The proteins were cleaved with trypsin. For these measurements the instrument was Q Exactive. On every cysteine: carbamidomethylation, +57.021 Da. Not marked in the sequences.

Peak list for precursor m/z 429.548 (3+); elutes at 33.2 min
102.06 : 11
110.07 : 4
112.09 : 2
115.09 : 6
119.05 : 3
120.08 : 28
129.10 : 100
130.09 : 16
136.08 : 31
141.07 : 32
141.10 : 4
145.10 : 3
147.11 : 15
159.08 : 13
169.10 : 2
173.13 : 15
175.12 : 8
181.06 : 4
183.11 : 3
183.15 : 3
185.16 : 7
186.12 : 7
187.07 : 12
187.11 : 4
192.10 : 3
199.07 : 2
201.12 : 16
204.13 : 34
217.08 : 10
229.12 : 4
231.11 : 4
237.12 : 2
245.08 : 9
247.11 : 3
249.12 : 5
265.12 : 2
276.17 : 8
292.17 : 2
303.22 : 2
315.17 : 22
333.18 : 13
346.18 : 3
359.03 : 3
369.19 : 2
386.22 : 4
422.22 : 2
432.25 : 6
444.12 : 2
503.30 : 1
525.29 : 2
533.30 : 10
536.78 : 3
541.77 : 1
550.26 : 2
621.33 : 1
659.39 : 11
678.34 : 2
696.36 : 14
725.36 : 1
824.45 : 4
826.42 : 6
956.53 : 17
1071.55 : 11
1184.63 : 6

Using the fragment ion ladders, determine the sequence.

Neutral mass 1285.622 Da (precursor m/z 429.548, 3+).

y series, read from the C-terminus, starting from water plus a proton (19.018):
y1 147.11: +128.09 = K
y2 204.13: +57.02 = G
y3 333.18: +129.05 = E
y4 432.25: +99.07 = V
y5 533.30: +101.05 = T
y6 696.36: +163.06 = Y
y7 824.45: +128.09 = K
The whole peptide (MH+) lies 462.18 above the last y ion, matching a gap, left open

These singly charged ions give only part of the sequence: (462.18 Da)KYTVEGK.

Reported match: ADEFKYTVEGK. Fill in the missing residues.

ADEF accounts for the 462.18 gap (calc. 462.175).
Peptide mass: 1285.619 Da (calculated).

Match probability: 99%
Fragment assignments:
102.06 immonium E
120.08 immonium F
129.10 y1-H2O
130.09 y1-NH3
136.08 immonium Y
147.11 y1
159.08 a2
186.12 y2-H2O
187.07 b2
187.11 y2-NH3
204.13 y2
315.17 y3-H2O
333.18 y3
432.25 y4
533.30 y5
541.77 y9-H2O²⁺
678.34 y6-H2O
696.36 y6
824.45 y7
Likely also present: VLDITAERPNR, 3+, precursor 428.57. Ions: y1 175.12, y3 386.22, y8 956.53, y9 1071.55, y10 1184.63